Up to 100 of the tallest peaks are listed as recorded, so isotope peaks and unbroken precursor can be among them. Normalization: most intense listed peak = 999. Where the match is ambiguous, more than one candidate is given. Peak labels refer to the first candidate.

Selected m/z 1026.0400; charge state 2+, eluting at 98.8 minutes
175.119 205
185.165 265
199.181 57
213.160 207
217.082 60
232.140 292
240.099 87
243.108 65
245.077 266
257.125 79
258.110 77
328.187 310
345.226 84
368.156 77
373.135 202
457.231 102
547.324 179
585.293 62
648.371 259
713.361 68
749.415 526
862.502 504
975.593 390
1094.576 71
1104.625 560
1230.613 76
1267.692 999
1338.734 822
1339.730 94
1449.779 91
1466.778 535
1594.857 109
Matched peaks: 175.119 = y1 | 232.140 = y2 | 345.226 = y3 | 547.324 = y5 | 648.371 = y6 | 749.415 = y7 | 862.502 = y8 | 975.593 = y9 | 1104.625 = y10 | 1267.692 = y11 | 1338.734 = y12 | 1466.778 = y13 | 1594.857 = y14 | 213.160 = b2 | 328.187 = b3 | 457.231 = b4 | 585.293 = b5 | 713.361 = b6 | 1449.779 = y13-NH3 | 185.165 = a2 | 217.082 = int. DE-CO | 240.099 = int. EQ-H2O | 245.077 = int. DE | 257.125 = int. QQ | 258.110 = int. EQ | 373.135 = int. DEQ | 1339.730 = y12 M+1
Top hit: VLDEQQAYELLTTTTIGR
ID confidence: 99%
Mods: none; Precursor mass error: +3.5 ppm; Matched intensity: 96%; Backbone bonds with an ion: 15 of 17; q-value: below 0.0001; Observed mass: 2050.065 Da; Stretches of unproven order: V1-L2

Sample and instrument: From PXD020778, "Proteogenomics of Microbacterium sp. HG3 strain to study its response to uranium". Sample species: Microbacterium sp. Recorded for this sample: strain: HG3. Digest: trypsin. Acquisition instrument: Q Exactive HF.